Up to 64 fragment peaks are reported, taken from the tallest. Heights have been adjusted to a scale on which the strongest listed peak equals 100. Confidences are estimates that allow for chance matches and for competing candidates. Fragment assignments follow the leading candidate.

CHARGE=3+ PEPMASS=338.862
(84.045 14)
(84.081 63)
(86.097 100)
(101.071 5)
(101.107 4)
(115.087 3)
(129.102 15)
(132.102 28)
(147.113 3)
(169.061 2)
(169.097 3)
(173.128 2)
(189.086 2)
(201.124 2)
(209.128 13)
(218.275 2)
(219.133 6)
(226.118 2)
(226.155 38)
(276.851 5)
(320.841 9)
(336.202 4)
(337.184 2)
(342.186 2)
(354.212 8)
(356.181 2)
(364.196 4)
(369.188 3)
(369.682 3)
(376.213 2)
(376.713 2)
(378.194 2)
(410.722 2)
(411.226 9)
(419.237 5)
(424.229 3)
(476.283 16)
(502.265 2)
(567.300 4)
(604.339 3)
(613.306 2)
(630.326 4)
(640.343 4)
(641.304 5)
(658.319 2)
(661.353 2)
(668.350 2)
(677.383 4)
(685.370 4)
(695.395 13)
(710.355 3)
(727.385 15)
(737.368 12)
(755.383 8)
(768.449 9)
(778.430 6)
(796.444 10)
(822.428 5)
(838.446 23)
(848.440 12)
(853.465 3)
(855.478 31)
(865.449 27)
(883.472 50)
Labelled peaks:
- 132.102: y(1)
- 219.133: y(2)
- 476.283: y(4)
- 604.339: y(5)
- 661.353: y(6)
- 226.155: b(2)
- 354.212: b(3)
- 695.395: b(6)
- 796.444: b(7)
- 883.472: b(8)
- 201.124: y(2)-H2O
- 209.128: b(2)-NH3
- 336.202: b(3)-H2O
- 337.184: b(3)-NH3
- 169.097: b(3)-NH3 2+
- 677.383: b(6)-H2O
- 778.430: b(7)-H2O
- 101.107: a(1)
- 768.449: a(7)
- 855.478: a(8)
- 189.086: internal TS
- 226.118: internal PQ
- 342.186: internal GQR
- 567.300: internal PQGQR
- 668.350: internal PQGQRT
- 84.045: imm Q-NH3
- 84.081: imm K-NH3
- 86.097: imm L/I
- 101.071: imm Q
Putative IDs:
* KPQGQRTSL (firm, 99%)
Formula: C42H75N15O14; Monoisotopic mass: 1013.5618 Da; Explained intensity: 68%; Bond coverage: 7 of 8; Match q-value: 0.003; Species: Homo sapiens; Measured neutral mass: 1013.564 Da; Stretches of unproven order: K1-P2

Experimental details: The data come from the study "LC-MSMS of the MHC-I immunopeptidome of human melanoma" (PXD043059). The biological source of the sample is Homo sapiens. Conditions of this sample: extract: MHC class I immunoprecipitated peptides. The samples were not digested with a protease. MS used: orbitrap.